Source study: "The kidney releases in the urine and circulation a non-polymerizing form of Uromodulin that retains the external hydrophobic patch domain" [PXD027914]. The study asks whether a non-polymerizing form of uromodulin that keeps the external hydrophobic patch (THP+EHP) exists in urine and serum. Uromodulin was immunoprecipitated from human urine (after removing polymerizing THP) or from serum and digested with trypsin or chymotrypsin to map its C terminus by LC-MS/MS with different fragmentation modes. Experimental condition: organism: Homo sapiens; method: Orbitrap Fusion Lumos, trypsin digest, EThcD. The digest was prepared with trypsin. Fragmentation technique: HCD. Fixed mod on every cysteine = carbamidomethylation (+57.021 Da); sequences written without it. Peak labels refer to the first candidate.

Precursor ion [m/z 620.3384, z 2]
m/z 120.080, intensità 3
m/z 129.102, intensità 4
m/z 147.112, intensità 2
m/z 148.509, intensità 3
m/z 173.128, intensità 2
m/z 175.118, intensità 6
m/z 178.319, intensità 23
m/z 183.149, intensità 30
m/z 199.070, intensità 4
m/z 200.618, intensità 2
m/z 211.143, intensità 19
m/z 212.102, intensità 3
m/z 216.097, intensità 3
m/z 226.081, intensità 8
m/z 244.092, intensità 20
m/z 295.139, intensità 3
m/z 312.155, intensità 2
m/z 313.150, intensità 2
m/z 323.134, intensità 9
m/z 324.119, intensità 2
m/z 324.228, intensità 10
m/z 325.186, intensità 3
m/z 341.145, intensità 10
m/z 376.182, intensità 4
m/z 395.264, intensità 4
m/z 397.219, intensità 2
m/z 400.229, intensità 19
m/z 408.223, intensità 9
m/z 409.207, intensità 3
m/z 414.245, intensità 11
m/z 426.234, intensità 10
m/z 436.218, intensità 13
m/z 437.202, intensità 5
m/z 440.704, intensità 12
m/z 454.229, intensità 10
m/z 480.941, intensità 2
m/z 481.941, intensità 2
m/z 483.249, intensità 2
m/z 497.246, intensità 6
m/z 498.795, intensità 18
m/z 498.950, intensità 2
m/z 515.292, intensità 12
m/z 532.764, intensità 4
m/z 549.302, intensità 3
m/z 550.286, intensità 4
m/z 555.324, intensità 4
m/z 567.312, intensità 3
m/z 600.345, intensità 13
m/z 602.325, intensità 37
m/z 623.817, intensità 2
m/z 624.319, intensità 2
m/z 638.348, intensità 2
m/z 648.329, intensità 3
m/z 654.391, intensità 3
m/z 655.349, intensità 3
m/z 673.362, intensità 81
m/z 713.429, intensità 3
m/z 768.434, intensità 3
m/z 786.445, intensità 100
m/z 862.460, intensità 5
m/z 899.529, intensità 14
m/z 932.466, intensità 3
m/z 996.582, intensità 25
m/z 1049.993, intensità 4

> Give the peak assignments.
175.118 -> y1, 183.149 -> int. PI-CO, 211.143 -> int. PI, 212.102 -> int. NP, 216.097 -> a2, 226.081 -> b2-H2O, 244.092 -> b2, 313.150 -> a3, 323.134 -> b3-H2O, 324.119 -> b3-NH3, 324.228 -> int. PIL, 325.186 -> int. NPI, 341.145 -> b3, 395.264 -> int. PILA, 397.219 -> y4-NH3, 414.245 -> y4, 426.234 -> a4, 436.218 -> b4-H2O, 437.202 -> b4-NH3, 454.229 -> b4, 498.795 -> y10++, 515.292 -> y5, 549.302 -> b5-H2O, 550.286 -> b5-NH3, 567.312 -> b5, 602.325 -> y6, 638.348 -> b6, 655.349 -> y7-H2O, 673.362 -> y7, 768.434 -> y8-H2O, 786.445 -> y8, 899.529 -> y9, 996.582 -> y10

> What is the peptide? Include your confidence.
1) ENPILASTPAAR	confident, 99%

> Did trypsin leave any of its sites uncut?
There are none.

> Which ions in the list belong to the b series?
b2, b3, b4, b5 and b6.

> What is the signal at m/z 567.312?
m/z 567.312 corresponds to b5, i.e. the first 5 residues (ENPIL), charge 1+.

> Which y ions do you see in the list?
y1, y4, y5, y6, y7, y8, y9 and y10.